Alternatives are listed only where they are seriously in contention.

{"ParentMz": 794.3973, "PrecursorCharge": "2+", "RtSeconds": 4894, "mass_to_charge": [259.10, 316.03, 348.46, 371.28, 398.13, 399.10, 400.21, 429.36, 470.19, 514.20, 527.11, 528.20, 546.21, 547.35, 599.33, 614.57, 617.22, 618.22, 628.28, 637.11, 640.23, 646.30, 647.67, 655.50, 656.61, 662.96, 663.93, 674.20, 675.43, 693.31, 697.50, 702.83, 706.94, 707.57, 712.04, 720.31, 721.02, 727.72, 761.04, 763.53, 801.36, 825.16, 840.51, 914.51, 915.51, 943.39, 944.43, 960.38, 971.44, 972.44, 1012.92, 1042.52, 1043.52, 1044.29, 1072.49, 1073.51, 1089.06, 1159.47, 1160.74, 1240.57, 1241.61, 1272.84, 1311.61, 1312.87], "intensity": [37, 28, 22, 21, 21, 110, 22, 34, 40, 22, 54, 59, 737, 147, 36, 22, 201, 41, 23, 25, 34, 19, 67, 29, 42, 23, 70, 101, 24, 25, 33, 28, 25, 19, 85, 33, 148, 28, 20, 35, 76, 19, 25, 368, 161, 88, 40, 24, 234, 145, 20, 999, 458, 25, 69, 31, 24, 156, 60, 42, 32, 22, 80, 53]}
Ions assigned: 546.21 y5, 617.22 y6, 674.20 y7, 943.39 y9, 1072.49 y10, 1159.47 y11, 693.31 y13++, 316.03 b3, 801.36 b7, 914.51 b8, 971.44 b9, 1042.52 b10, 1240.57 b12, 1311.61 b13, 721.02 b14++, 259.10 y2-H2O, 528.20 y5-H2O, 712.04 b14-H2O++, 547.35 y5 M+1, 618.22 y6 M+1, 915.51 b8 M+1, 944.43 y9 M+1, 972.44 b9 M+1, 1043.52 b10 M+1, 1073.51 y10 M+1, 1241.61 b12 M+1
Rank 1: SDILSERIGAPTAEE - 99%
Mods: none; Calculated mass: 1586.7788 Da; Precursor error: +0.8 ppm; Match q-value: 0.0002; Taxon: Schizosaccharomyces pombe; Neutral mass: 1586.780 Da; Residues the ladder does not order: S1-D2, P11-T12

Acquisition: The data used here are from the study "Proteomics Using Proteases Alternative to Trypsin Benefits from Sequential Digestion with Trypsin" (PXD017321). The sample analysed here came from Schizosaccharomyces pombe OY26. The sample: strain: oy26; material: whole cell lysate; extract: in-gel digest with GluC. Enzyme used for proteolysis: Glu-C. Precursors were fragmented using CID; instrument: LTQ Orbitrap Elite. Fragments were measured at unit resolution, so match them within 0.5 m/z.